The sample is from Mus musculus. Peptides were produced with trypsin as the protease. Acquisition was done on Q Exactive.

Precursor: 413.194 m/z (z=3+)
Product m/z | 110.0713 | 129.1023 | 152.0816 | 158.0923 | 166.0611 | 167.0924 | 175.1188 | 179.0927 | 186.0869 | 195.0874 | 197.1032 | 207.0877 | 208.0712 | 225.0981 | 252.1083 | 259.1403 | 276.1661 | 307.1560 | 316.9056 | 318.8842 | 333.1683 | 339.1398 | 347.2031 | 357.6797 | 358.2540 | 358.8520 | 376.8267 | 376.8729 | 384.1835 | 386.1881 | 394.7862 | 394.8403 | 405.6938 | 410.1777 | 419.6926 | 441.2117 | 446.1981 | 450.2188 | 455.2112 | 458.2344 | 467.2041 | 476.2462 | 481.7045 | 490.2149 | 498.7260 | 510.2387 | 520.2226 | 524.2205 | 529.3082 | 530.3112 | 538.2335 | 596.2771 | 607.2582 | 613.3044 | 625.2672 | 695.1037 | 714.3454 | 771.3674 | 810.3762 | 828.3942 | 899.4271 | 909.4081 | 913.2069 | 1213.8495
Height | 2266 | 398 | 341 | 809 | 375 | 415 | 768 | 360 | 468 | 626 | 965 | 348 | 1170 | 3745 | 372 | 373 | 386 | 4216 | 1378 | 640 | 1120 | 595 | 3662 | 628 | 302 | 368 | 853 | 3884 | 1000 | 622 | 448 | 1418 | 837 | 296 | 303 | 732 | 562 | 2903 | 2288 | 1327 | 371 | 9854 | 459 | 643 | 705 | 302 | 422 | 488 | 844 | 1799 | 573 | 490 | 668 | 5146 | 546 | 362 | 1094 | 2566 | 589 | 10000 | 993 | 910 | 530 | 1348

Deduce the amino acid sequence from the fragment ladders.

The precursor at m/z 413.194 with charge 3+ has a neutral mass of 1236.560 Da.

In the y series, reading runs from the C-terminus and begins at water plus a proton (19.018):
y1 175.1188: +156.1010 = R
y2 276.1661: +101.0473 = T
y3 347.2031: +71.0370 = A
y4 476.2462: +129.0431 = E
y5 613.3044: +137.0582 = H
y6 714.3454: +101.0410 = T
y7 771.3674: +57.0220 = G
y8 828.3942: +57.0268 = G
y9 899.4271: +71.0329 = A
Last y -> MH+ (whole peptide): 338.14 = a stretch of undetermined residues

From a start of one proton (1.007), the b ions read from the N-terminal end:
b2 225.0981: +224.0908 = maybe H + S; order not shown
b3 339.1398: +114.0417 = N
b4 410.1777: +71.0379 = A
b(n) 524.2205: +114.0428 = maybe N, or G + G
b(n) 625.2672: +101.0467 = T

Partial sequence: {224.0908}NAGGTHEATR.

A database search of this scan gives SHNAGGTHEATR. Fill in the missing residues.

The gap of 224.0908 is SH, calculated 224.091.
Its calculated mass is 1236.560 Da, and the precursor gives 1236.560.

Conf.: very strong
Peak identities: 175.1188 y1; 276.1661 y2; 347.2031 y3; 476.2462 y4; 613.3044 y5; 307.1560 y5++; 714.3454 y6; 357.6797 y6++; 771.3674 y7; 386.1881 y7++; 828.3942 y8; 899.4271 y9; 450.2188 y9++; 384.1835 y11+++; 225.0981 b2; 339.1398 b3; 410.1777 b4; 524.2205 b6; 625.2672 b7; 481.7045 b10++; 158.0923 y1-NH3; 259.1403 y2-NH3; 458.2344 y4-H2O; 596.2771 y5-NH3; 810.3762 y8-H2O; 405.6938 y8-H2O++; 441.2117 y9-H2O++; 498.7260 y10-NH3++; 207.0877 b2-H2O; 607.2582 b7-H2O; 197.1032 a2; 186.0869 int. NA; 252.1083 int. HN; 110.0713 imm. H